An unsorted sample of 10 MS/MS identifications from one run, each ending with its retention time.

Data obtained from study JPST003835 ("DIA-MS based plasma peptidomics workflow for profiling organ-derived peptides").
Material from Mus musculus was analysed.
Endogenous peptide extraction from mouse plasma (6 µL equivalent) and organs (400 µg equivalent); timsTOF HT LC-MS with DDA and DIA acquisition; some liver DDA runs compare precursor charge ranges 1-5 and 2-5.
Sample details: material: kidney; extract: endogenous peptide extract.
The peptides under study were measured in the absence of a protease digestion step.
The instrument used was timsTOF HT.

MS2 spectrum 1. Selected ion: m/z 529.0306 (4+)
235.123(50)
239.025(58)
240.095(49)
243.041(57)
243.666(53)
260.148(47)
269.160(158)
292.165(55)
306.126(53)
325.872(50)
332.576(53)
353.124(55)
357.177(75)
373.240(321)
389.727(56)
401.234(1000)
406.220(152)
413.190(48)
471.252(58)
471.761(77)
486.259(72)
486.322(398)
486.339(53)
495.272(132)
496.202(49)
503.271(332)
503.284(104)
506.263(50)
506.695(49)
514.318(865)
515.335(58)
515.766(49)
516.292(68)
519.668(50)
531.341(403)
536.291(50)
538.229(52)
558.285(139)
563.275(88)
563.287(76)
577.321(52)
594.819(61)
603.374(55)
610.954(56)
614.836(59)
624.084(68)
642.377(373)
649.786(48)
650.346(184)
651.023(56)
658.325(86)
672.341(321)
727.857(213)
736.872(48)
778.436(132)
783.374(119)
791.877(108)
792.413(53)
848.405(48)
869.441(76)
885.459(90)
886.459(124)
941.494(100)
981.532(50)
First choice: RMLLQQDLSSYKFPHLH
Conf.: confident
Explained peaks: 269.160 [y2], 406.220 [y3], 503.271 [y4], 650.346 [y5], 778.436 [y6], 389.727 [y6 2+], 260.148 [y6 3+], 941.494 [y7], 471.252 [y7 2+], 558.285 [y9 2+], 614.836 [y10 2+], 672.341 [y11 2+], 401.234 [b3], 514.318 [b4], 642.377 [b5], 885.459 [b7], 506.263 [y8-NH3 2+], 727.857 [y12-NH3 2+], 791.877 [y13-NH3 2+], 981.532 [b8-NH3], 373.240 [a3], 486.322 [a4], 292.165 [internal-YK], 357.177 [internal-QDL], 495.272 [internal-FPHL]
Retention time: 30.2 min

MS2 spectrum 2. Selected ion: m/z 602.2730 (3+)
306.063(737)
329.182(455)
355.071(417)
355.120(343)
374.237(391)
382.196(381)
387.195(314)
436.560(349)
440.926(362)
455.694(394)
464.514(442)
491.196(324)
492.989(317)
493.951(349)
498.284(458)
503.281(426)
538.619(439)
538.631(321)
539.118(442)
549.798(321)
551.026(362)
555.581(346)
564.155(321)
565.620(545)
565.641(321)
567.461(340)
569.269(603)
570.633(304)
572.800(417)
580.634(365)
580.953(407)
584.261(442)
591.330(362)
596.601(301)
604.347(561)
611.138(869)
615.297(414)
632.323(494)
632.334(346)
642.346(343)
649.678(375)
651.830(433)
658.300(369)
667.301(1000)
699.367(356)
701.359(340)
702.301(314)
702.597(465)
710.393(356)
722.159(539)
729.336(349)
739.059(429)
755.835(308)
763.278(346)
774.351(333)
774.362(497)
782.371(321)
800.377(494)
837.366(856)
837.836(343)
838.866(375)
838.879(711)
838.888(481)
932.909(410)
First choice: GAEDVKEAEDEEEKNL
Conf.: confident
Explained peaks: 374.237 [y3], 503.281 [y4], 632.323 [y5], 667.301 [y11 2+], 774.362 [y13 2+], 838.879 [y14 2+], 729.336 [b7], 800.377 [b8], 837.366 [b15 2+], 615.297 [y5-NH3], 658.300 [y11-H2O 2+], 355.120 [b4-H2O], 782.371 [b8-H2O], 596.601 [prec-NH3 3+], 329.182 [internal-KEA]
Retention time: 13.9 min

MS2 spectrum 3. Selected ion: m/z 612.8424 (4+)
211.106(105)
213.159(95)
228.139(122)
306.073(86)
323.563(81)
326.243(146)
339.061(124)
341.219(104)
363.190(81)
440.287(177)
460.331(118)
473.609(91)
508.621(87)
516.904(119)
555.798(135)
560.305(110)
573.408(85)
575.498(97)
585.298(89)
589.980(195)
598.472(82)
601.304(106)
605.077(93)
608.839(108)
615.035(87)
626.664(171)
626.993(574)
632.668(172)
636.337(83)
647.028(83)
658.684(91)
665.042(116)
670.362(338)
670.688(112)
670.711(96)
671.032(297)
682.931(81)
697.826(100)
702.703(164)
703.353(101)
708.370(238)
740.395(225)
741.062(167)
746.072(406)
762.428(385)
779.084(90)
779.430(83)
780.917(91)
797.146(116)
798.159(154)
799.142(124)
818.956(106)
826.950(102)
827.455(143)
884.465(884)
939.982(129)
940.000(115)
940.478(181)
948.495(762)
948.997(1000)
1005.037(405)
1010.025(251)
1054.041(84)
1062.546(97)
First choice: LVLNLQDESFTRGSDSLIKGKK
Conf.: confident
Explained peaks: 460.331 [y4], 573.408 [y5], 762.428 [y14 2+], 508.621 [y14 3+], 826.950 [y15 2+], 884.465 [y16 2+], 589.980 [y16 3+], 948.495 [y17 2+], 632.668 [y17 3+], 1005.037 [y18 2+], 670.362 [y18 3+], 708.370 [y19 3+], 746.072 [y20 3+], 779.084 [y21 3+], 213.159 [b2], 326.243 [b3], 440.287 [b4], 780.917 [b14 2+], 939.982 [y17-NH3 2+], 779.430 [b7-NH3], 341.219 [internal-LNL], 827.455 [y15 2+ M+1], 940.478 [y17-NH3 2+ M+1], 948.997 [y17 2+ M+1]
Retention time: 28.8 min

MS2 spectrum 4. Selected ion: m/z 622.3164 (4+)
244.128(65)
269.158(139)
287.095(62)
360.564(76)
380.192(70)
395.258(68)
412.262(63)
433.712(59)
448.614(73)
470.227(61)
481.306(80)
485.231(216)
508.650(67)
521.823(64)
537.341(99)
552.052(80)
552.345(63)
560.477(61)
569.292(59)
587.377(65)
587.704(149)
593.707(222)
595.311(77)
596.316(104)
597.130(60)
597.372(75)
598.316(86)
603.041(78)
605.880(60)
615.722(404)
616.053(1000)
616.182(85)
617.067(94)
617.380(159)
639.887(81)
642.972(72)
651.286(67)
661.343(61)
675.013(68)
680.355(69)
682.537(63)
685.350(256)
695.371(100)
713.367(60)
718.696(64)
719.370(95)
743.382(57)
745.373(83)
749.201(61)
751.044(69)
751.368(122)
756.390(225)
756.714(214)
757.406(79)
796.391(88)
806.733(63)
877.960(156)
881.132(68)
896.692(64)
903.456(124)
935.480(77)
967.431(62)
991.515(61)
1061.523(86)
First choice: AFNDGLNHLDSLKGTFASLSELH
Conf.: confident
Explained peaks: 269.158 [y2], 485.231 [y4], 598.316 [y5], 685.350 [y6], 756.390 [y7], 903.456 [y8], 1061.523 [y10], 595.311 [y11 2+], 695.371 [y13 2+], 877.960 [y16 2+], 991.515 [y18 2+], 661.343 [y18 3+], 680.355 [y19 3+], 718.696 [y20 3+], 756.714 [y21 3+], 713.367 [b13 2+], 380.192 [y3-H2O]
Retention time: 40.7 min

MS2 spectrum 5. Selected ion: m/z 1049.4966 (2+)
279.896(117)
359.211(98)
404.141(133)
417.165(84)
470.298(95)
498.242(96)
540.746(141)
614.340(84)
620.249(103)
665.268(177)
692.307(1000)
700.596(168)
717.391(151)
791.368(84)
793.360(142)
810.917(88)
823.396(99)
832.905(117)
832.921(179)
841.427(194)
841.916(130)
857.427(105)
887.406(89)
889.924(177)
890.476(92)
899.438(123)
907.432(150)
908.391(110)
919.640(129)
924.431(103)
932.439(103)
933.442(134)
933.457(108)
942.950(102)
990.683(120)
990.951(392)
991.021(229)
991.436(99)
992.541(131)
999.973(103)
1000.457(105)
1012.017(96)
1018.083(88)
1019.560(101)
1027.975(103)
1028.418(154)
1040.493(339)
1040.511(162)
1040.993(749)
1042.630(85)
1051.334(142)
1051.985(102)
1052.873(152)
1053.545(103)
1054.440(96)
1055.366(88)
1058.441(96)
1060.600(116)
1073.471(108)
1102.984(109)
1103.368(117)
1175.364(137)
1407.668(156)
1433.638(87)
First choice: ATEDTFKDTANLVKEDSDV
Conf.: confident
Explained peaks: 692.307 [y6], 791.368 [y7], 841.427 [y15 2+], 417.165 [b4], 665.268 [b6], 793.360 [b7], 908.391 [b8], 540.746 [b10 2+], 889.924 [b16 2+], 933.442 [b17 2+], 990.951 [b18 2+], 832.905 [y15-NH3 2+], 991.436 [b9-H2O], 823.396 [b15-H2O 2+], 924.431 [b17-H2O 2+], 1040.493 [prec-H2O 2+], 1040.993 [prec-NH3 2+], 470.298 [internal-LVKE]
Retention time: 26.0 min

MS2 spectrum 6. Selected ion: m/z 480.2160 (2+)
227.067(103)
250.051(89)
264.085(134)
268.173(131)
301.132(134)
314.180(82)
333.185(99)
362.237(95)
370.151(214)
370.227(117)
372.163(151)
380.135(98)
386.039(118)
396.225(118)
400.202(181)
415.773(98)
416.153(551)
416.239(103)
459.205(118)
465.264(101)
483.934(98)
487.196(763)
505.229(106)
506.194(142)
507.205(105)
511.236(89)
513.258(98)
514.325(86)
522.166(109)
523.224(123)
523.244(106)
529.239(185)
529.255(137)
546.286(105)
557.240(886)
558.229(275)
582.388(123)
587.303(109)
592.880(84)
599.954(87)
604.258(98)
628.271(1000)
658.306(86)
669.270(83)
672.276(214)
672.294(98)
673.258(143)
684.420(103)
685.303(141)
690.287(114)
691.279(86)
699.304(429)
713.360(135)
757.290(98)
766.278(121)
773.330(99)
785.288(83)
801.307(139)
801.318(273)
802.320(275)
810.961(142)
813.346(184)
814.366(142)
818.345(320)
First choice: [Acetyl]-VDYHAANQ
Conf.: confident
Explained peaks: 818.345 [y7], 557.240 [b4], 628.271 [b5], 699.304 [b6], 813.346 [b7], 523.224 [y5-NH3], 801.318 [y7-NH3], 529.239 [a4], 372.163 [internal-YHA], 416.153 [internal-DYH], 487.196 [internal-DYHA], 802.320 [y7-NH3 M+1]
Retention time: 12.3 min

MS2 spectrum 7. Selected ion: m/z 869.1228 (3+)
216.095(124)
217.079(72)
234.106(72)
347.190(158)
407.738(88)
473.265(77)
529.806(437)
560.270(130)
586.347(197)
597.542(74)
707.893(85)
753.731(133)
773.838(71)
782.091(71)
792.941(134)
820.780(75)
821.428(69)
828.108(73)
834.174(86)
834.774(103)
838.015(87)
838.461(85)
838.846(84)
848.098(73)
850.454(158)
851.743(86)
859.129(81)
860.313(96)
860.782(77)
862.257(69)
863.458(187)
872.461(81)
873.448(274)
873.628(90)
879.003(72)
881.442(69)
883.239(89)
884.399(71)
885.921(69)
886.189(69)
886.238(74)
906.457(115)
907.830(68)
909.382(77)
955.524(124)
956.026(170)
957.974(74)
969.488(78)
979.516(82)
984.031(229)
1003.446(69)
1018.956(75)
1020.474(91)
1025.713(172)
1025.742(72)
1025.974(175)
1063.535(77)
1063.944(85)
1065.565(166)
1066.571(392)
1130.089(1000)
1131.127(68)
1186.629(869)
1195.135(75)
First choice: KLRESSLMLLDQGLDPLGYEIQS
Conf.: confident
Explained peaks: 234.106 [y2], 347.190 [y3], 906.457 [y8], 407.738 [b7 2+], 473.265 [b8 2+], 529.806 [b9 2+], 586.347 [b10 2+], 707.893 [b12 2+], 792.941 [b14 2+], 850.454 [b15 2+], 955.524 [b17 2+], 984.031 [b18 2+], 1065.565 [b19 2+], 1130.089 [b20 2+], 1186.629 [b21 2+], 216.095 [y2-H2O], 217.079 [y2-NH3], 560.270 [internal-PLGYE], 956.026 [b17 2+ M+1]
Retention time: 45.4 min

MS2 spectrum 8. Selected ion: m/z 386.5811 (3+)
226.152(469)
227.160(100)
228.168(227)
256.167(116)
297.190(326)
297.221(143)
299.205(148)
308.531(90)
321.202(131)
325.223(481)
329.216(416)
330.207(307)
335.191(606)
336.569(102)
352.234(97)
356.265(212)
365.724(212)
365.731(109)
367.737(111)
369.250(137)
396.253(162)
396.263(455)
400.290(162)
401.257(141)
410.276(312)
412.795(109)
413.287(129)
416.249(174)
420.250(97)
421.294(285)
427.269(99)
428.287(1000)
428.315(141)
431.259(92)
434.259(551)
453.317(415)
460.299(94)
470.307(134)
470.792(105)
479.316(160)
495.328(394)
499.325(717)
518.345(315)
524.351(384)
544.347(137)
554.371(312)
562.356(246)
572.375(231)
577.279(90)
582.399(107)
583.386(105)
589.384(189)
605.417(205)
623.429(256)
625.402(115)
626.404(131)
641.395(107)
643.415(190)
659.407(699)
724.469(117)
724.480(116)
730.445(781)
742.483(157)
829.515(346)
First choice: SLKVAPKVKTS
Conf.: confident
Explained peaks: 335.191 [y3], 434.259 [y4], 562.356 [y5], 659.407 [y6], 330.207 [y6 2+], 730.445 [y7], 365.724 [y7 2+], 829.515 [y8], 329.216 [b3], 428.287 [b4], 499.325 [b5], 724.469 [b7], 416.249 [y4-H2O], 544.347 [y5-H2O], 641.395 [y6-H2O], 321.202 [y6-H2O 2+], 470.307 [y9-H2O 2+], 470.792 [y9-NH3 2+], 410.276 [b4-H2O], 400.290 [a4], 228.168 [internal-KV], 297.190 [internal-APK], 299.205 [internal-KVA], 325.223 [internal-PKV], 356.265 [internal-KVK], 396.263 [internal-KVAP], 453.317 [internal-PKVK]
Retention time: 8.1 min

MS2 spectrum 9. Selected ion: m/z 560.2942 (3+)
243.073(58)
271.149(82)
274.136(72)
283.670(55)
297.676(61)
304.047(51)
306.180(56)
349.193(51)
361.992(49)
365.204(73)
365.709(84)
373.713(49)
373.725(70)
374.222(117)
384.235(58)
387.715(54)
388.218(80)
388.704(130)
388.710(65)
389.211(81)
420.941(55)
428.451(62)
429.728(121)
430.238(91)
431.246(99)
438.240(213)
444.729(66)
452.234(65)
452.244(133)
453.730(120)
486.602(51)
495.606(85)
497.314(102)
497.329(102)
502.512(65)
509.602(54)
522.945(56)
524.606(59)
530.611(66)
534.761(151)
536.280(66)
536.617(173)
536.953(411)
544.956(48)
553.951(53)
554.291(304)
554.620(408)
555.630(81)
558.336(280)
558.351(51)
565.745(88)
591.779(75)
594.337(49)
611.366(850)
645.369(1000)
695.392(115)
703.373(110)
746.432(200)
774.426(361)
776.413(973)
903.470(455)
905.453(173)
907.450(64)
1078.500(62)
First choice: GGRLINYEMSKRPSA
Conf.: confident
Explained peaks: 274.136 [y3], 430.238 [y4], 558.336 [y5], 645.369 [y6], 776.413 [y7], 388.710 [y7 2+], 905.453 [y8], 534.761 [y9 2+], 591.779 [y10 2+], 271.149 [b3], 384.235 [b4], 497.314 [b5], 611.366 [b6], 306.180 [b6 2+], 774.426 [b7], 387.715 [b7 2+], 903.470 [b8], 452.234 [b8 2+], 703.373 [b12 2+], 594.337 [b6-NH3], 297.676 [b6-NH3 2+], 746.432 [a7], 554.291 [prec-H2O 3+], 554.620 [prec-NH3 3+]
Retention time: 13.5 min

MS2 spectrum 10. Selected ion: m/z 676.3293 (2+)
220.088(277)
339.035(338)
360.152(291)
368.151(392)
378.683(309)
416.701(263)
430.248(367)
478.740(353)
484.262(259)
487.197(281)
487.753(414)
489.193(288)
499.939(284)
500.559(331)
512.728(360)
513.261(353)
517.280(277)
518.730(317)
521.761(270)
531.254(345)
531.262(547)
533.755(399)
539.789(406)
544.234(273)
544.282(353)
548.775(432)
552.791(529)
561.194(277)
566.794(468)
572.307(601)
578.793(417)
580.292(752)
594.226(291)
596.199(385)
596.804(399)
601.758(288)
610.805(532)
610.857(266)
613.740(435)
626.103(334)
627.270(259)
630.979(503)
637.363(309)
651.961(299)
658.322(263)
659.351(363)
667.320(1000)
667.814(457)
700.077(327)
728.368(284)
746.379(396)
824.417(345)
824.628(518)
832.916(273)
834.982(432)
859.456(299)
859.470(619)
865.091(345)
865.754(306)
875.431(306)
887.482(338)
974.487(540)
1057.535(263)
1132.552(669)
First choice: SSIGRASSIDSASN
Conf.: confident
Explained peaks: 572.307 [b6], 659.351 [b7], 746.379 [b8], 859.470 [b9], 974.487 [b10], 487.753 [b10 2+], 531.262 [b11 2+], 1132.552 [b12], 566.794 [b12 2+], 360.152 [y4-H2O], 580.292 [y12-H2O 2+], 728.368 [b8-H2O], 478.740 [b10-H2O 2+], 667.320 [prec-H2O 2+], 667.814 [prec-NH3 2+]
Retention time: 9.1 min